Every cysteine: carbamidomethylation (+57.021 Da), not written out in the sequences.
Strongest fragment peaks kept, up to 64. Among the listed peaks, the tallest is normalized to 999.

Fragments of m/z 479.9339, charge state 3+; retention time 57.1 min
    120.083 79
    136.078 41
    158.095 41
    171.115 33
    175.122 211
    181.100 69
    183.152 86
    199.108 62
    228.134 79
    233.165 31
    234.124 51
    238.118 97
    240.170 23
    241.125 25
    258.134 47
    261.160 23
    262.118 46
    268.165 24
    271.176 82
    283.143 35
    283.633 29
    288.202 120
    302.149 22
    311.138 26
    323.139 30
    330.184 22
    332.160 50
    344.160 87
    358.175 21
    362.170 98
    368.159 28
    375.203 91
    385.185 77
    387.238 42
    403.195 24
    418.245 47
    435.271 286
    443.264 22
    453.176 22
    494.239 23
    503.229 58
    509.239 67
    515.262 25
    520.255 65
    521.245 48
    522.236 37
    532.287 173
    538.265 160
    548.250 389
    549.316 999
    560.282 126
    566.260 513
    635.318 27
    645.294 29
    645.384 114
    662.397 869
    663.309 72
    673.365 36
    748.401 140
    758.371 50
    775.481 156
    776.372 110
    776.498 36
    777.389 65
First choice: PTYFGPILNFLR
Chance of being right: 99%
Next best: none
PTMs: none | Monoisotopic mass: 1436.7816 Da | Precursor mass error: -1.2 ppm | Intensity explained: 69% | Backbone bonds with an ion: 9 of 11
Peak labels:
b2	199.108
int. LN	228.134
int. FL-CO	233.165
int. NF-CO	234.124
int. FL	261.160
int. NF	262.118
int. GPI	268.165
y2-NH3	271.176
int. YF-CO	283.143
y2	288.202
int. FGP	302.149
int. YF	311.138
b3-H2O	344.160
b3	362.170
int. YFG	368.159
int. LNF	375.203
y3-NH3	418.245
y3	435.271
b4	509.239
y4-NH3	532.287
a5	538.265
b5-H2O	548.250
y4	549.316
b5	566.260
a6	635.318
y5	662.397
b6	663.309
y6	775.481

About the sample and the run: Sampled organism(s): Homo sapiens. Peptides were fragmented with HCD.